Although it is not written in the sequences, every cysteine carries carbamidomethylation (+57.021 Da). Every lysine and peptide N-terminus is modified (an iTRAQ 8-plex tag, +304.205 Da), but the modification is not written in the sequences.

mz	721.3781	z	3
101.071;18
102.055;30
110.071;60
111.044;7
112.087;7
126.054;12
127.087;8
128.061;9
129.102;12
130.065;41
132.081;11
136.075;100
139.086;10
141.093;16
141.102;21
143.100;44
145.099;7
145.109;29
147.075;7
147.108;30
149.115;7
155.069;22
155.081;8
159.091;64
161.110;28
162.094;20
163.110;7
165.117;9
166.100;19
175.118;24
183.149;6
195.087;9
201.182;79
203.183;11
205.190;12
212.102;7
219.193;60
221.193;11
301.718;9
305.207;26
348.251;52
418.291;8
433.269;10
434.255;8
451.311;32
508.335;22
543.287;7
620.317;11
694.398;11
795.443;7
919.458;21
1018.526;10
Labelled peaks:
m/z 102.055: immonium E
m/z 136.075: immonium Y
m/z 159.091: immonium W
m/z 434.255: b1
m/z 451.311: y1
m/z 508.335: y2
m/z 620.317: b3
m/z 694.398: y4
m/z 795.443: y5
m/z 919.458: b6
m/z 1018.526: b7
Candidate peptides:
1) EGEIEGVYWTGEGK 99%
PTMs: only the fixed ones
Molecular formula: C83[13C]14H148N22[15N]2O31
Theoretical neutral mass: 2161.1153 Da
Precursor mass error: -1.3 ppm
Backbone bonds with an ion: 8 of 13
Protein's organism: Drosophila melanogaster
Neutral mass: 2161.112 Da

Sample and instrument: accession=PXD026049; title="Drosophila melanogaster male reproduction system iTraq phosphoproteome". Organism: Drosophila melanogaster. The sample: material: male reproductive system (testis, accessory gland, ejaculatory duct, ejaculatory bulb); extract: TiO2 phosphopeptide enrichment; mixed conditions: Wolbachia wMel-infected and uninfected males, 3 replicates each. Proteins were proteolysed with trypsin. Data were collected with HCD fragmentation on Q Exactive HF.